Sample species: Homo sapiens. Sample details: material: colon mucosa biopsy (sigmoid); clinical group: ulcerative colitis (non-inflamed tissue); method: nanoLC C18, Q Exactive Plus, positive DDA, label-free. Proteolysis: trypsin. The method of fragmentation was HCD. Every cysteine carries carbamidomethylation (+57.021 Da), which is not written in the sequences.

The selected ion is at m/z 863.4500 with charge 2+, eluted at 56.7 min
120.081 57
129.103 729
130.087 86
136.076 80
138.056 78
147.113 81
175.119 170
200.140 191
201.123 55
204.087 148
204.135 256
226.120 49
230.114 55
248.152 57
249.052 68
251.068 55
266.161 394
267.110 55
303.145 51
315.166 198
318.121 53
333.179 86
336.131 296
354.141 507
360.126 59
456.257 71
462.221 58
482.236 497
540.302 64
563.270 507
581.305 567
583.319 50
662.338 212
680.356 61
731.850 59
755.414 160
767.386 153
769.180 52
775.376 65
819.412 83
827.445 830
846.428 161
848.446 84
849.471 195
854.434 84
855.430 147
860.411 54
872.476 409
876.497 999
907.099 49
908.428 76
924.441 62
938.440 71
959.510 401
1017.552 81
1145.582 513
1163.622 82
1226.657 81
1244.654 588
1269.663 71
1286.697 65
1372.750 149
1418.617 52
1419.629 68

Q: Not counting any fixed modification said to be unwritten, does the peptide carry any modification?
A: No modifications to list.

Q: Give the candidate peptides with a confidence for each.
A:
1. SEHKVWSPLVTEEGK - confident, 99%

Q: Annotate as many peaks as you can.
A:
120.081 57 none
129.103 729 y1-H2O
130.087 86 y1-NH3
136.076 80 none
138.056 78 none
147.113 81 y1
175.119 170 none
200.140 191 none
201.123 55 internal VT
204.087 148 none
204.135 256 y2
226.120 49 none
230.114 55 none
248.152 57 none
249.052 68 none
251.068 55 none
266.161 394 internal HK
267.110 55 internal EH
303.145 51 none
315.166 198 y3-H2O
318.121 53 none
333.179 86 y3
336.131 296 b3-H2O
354.141 507 b3
360.126 59 none
456.257 71 none
462.221 58 y4
482.236 497 b4
540.302 64 internal PLVTE
563.270 507 y5
581.305 567 b5
583.319 50 none
662.338 212 y6
680.356 61 none
731.850 59 none
755.414 160 y13(2+)
767.386 153 b6
769.180 52 none
775.376 65 none
819.412 83 none
827.445 830 none
846.428 161 none
848.446 84 none
849.471 195 none
854.434 84 prec-H2O(2+)
855.430 147 none
860.411 54 none
872.476 409 y8
876.497 999 none
907.099 49 none
908.428 76 none
924.441 62 none
938.440 71 none
959.510 401 y9
1017.552 81 none
1145.582 513 y10
1163.622 82 b10
1226.657 81 y11-H2O
1244.654 588 y11
1269.663 71 none
1286.697 65 none
1372.750 149 y12
1418.617 52 none
1419.629 68 none

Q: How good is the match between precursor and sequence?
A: Calculated m/z 863.4440 implies an error of +7.0 ppm.

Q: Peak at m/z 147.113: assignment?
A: That's y1 at m/z 147.113, in other words the last residue (K), charge 1+.

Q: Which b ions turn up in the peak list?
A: b3, b4, b5, b6 and b10.